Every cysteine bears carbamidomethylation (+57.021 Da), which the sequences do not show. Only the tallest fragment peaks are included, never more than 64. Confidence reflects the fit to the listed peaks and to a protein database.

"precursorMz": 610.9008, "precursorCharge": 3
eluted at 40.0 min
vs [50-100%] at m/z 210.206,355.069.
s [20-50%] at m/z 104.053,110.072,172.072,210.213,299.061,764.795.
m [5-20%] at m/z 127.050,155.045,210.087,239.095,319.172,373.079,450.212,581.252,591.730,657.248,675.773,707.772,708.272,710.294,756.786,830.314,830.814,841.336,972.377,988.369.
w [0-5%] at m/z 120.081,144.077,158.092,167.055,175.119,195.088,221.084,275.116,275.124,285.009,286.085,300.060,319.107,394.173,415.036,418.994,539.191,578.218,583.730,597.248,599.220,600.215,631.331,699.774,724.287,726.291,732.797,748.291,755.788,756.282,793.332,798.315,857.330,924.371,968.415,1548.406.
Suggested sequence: GNMNTMGHM[+15.9949]MEMMGSR, probability 40%; or GNMNTMGHMM[+15.9949]EMMGSR, probability 30%; or GNMNTM[+15.9949]GHMMEMMGSR, probability 20%; or GNMNTMGHMMEM[+15.9949]MGSR, probability 5%
The fragments leave the site open.
Protein: Cyclic AMP-responsive element-binding protein 5 (CREB5, Q02930) | Precursor neutral mass: 1829.681 Da
Fragment assignments (top candidate): 104.053 = Imm-M, 110.072 = Imm-H, 144.077 = a2, 155.045 = b2-NH3, 158.092 = y1-NH3, 172.072 = b2, 175.119 = y1, 275.116 = a3, 286.085 = b3-NH3, 319.172 = y3, 450.212 = y4, 581.252 = y5, 591.730 = y10++, 657.248 = y11++, 675.773 = y12-CH4SO++, 707.772 = y12++, 708.272 = y12++ iso1, 710.294 = y6, 732.797 = y13-CH4SO++, 755.788 = y13-H2O++, 756.282 = y13-NH3++, 764.795 = y13++, 798.315 = y14-CH4SO++, 830.314 = y14++, 830.814 = y14++ iso1, 841.336 = y7, 924.371 = y8-CH4SO, 988.369 = y8

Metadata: Species sampled: Homo sapiens. The sample: strain: U2OS; material: cells; extract: SUMO-modified peptides enriched; method: Q Exactive HF, fractionated; fraction: fraction 5. Precursor fragmentation: HCD.